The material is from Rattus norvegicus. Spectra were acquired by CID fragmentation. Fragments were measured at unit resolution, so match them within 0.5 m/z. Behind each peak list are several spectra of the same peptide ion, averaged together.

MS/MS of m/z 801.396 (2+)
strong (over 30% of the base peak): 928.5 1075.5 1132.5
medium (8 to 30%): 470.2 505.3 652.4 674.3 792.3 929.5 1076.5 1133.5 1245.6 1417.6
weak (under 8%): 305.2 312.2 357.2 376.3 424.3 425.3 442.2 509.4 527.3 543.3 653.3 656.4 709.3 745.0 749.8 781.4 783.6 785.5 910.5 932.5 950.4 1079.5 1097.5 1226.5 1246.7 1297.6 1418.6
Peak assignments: y(3) at 305.2; y(4) at 376.3; y(5) at 505.3; y(6) at 652.4; y(8) at 928.5; y(9) at 1075.5; y(10) at 1132.5; y(11) at 1245.6; y(13) at 1417.6; y(13)(2+) at 709.3; y(14)(2+) at 745.0; b(4) at 357.2; b(5) at 470.2; b(6) at 527.3; b(7) at 674.3; b(9) at 950.4; b(10) at 1097.5; b(11) at 1226.5; b(12) at 1297.6; y(7)-18 at 781.4; y(8)-18 at 910.5; b(6)-18 at 509.4; b(7)-18 at 656.4; b(8)-18 at 785.5; b(9)-18 at 932.5; b(10)-18 at 1079.5; a(5) at 442.2; precursor-18(2+) at 792.3; y(6) M+1 at 653.3; y(8) M+1 at 929.5; y(9) M+1 at 1076.5; y(10) M+1 at 1133.5; y(11) M+1 at 1246.7; y(13) M+1 at 1418.6
Top candidate: LAGDLGFEFFEASAK
Match confidence: 99%
Mods: none
Formula: C75H108N16O23
Theoretical neutral mass: 1600.7773 Da
Protein: GTP-binding protein Rab-3D (Rab3d, Q63942)
Protein positions: 153-167
Protein's organism: Rattus norvegicus
Order not fixed by the main ion series: G3-D4, E8-F9, S13-K15